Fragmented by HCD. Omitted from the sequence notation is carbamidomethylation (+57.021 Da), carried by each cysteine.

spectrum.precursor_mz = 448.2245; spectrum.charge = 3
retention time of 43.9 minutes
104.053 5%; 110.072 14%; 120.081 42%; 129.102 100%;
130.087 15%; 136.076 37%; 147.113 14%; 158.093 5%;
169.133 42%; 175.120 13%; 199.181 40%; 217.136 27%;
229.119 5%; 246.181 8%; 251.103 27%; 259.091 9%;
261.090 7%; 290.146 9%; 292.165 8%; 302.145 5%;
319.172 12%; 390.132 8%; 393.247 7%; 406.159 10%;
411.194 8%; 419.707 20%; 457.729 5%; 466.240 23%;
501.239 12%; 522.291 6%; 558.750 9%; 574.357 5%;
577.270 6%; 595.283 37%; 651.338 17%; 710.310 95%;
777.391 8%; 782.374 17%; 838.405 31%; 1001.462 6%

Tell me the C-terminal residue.
Arginine, written R.

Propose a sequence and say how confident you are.
#1 LLDYKDEFSGR (confidence 99%)

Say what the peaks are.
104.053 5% [?]; 110.072 14% [?]; 120.081 42% [imm(F)]; 129.102 100% [?];
130.087 15% [?]; 136.076 37% [imm(Y)]; 147.113 14% [?]; 158.093 5% [y1-NH3];
169.133 42% [?]; 175.120 13% [y1]; 199.181 40% [a2]; 217.136 27% [?];
229.119 5% [internal LD]; 246.181 8% [?]; 251.103 27% [?]; 259.091 9% [?];
261.090 7% [?]; 290.146 9% [?]; 292.165 8% [internal YK]; 302.145 5% [y3-NH3];
319.172 12% [y3]; 390.132 8% [?]; 393.247 7% [?]; 406.159 10% [?];
411.194 8% [y7-NH3++]; 419.707 20% [y7++]; 457.729 5% [?]; 466.240 23% [y4];
501.239 12% [y8++]; 522.291 6% [?]; 558.750 9% [y9++]; 574.357 5% [?];
577.270 6% [y5-H2O]; 595.283 37% [y5]; 651.338 17% [?]; 710.310 95% [y6];
777.391 8% [?]; 782.374 17% [?]; 838.405 31% [y7]; 1001.462 6% [y8]

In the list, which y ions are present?
y1, y3, y4, y5, y6, y7, y8 and y9.

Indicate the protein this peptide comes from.
Cytochrome P450 2E1 (CYP2E1, P05181), residues 90 to 100.